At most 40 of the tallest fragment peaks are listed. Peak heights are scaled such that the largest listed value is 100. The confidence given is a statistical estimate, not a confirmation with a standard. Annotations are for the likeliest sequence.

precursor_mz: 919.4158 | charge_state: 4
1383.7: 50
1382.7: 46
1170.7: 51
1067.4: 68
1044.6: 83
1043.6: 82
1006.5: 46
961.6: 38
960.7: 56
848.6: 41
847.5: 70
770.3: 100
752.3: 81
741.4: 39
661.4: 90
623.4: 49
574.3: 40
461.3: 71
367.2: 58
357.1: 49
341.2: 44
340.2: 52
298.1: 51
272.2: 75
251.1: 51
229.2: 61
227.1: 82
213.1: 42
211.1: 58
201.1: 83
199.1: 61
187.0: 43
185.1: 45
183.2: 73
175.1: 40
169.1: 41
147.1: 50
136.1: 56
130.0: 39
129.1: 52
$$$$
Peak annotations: nothing assigned
Peptide call: unknown

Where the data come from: The sample is from Mus musculus. The experiment used Orbitrap Fusion Lumos as its mass spectrometer. Fragment m/z values are accurate only to about 0.5.